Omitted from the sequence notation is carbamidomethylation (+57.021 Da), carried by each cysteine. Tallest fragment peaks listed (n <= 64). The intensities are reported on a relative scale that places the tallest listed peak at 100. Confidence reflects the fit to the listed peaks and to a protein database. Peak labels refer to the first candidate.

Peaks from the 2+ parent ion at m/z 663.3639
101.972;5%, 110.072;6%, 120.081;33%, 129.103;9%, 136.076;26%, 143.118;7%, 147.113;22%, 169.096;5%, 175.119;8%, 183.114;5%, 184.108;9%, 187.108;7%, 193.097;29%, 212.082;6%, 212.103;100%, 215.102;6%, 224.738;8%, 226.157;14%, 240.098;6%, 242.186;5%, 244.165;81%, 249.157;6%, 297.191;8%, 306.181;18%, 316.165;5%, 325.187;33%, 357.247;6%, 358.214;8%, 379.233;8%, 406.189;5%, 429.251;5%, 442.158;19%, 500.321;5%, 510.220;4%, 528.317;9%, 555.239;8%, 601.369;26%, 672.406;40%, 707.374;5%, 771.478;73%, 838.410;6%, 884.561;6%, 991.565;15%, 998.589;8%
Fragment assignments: 147.113 is y1 +K; 244.165 is y2 +P; 357.247 is y3 +L; 601.369 is y5 +PF; 672.406 is y6 +A; 771.478 is y7 +V; 884.561 is y8 +I; 998.589 is y9 +N; 442.158 is b4; 555.239 is b5 +I; 129.103 is y1-H2O; 169.096 is internal AP; 184.108 is internal PN-CO; 212.103 is internal PN; 316.165 is internal APF; 325.187 is internal PNI; 358.214 is internal PFL; 429.251 is internal APFL; 120.081 is immonium F
Suggested sequence: DDPNIVAPFLPK
Probability correct: 90%
Other contenders: none
Theoretical neutral mass: 1324.7027 Da
Error: +7.9 ppm
Matched intensity: 69%
Precursor neutral mass: 1324.713 Da
Cleavage: one end was not made by the enzyme
Order taken from the database: D1-P3, P8-F9

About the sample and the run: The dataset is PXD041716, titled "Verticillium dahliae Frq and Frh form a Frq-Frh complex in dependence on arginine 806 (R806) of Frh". Sample origin: Verticillium dahliae JR2. Sample conditions: strain: JR2; material: mycelium; medium: simulated xylem medium; time: 2 days; extract: GFP pull-down eluate. The peptides come from proteins digested with trypsin. Acquisition was done on Q Exactive HF. Fragments with a clear isotope pattern were recalculated as singly charged ions.